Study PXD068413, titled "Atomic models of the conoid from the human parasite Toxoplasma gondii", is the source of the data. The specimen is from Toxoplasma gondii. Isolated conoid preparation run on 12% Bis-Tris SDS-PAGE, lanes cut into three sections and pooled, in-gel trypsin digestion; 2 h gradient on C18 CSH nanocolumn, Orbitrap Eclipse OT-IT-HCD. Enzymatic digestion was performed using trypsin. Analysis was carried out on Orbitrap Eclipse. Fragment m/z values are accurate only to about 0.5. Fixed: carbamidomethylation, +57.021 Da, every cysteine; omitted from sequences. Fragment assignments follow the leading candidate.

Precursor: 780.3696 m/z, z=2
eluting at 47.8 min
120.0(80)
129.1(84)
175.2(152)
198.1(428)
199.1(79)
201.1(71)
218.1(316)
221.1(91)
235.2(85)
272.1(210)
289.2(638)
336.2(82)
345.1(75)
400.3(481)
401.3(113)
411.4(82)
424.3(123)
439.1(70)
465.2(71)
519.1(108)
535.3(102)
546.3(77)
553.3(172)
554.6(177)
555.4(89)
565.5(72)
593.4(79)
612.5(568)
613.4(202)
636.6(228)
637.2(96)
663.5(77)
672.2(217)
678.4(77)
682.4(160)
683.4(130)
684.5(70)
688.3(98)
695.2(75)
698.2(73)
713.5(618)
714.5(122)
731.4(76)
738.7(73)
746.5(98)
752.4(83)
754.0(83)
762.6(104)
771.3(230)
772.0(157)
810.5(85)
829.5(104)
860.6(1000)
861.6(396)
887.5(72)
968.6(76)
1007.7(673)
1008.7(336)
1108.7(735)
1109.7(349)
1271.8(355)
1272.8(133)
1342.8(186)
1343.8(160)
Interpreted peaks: 175.2 = y1 +R, 400.3 = y3 +KP, 612.5 = y5 +PD, 713.5 = y6 +T, 860.6 = y7 +F, 1007.7 = y8 +F, 1108.7 = y9 +T, 1271.8 = y10 +Y, 636.6 = y10++, 1342.8 = y11 +A, 672.2 = y11++, 218.1 = b2 +GC, 289.2 = b3 +A, 553.3 = b5 +YT, 201.1 = b2-NH3, 535.3 = b5-H2O, 682.4 = b6-H2O, 424.3 = a4, 272.1 = y2 or b3-NH3, 771.3 = p-H2O++, 120.0 = imm(F), 401.3 = y3 iso1, 613.4 = y5 iso1, 714.5 = y6 iso1, 861.6 = y7 iso1, 1008.7 = y8 iso1, 1109.7 = y9 iso1, 1272.8 = y10 iso1, 1343.8 = y11 iso1
Shortlist:
#1 GCAYTFFTPDKPR, 99%
PTMs: only the fixed ones | Error: +0.5 ppm | Matched intensity: 73% | Bond coverage: 9 of 12 | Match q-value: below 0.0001 | From protein: RNA helicase (DDX17, S8EZK1) | Stretches of unproven order: G1-C2, P9-D10, K11-P12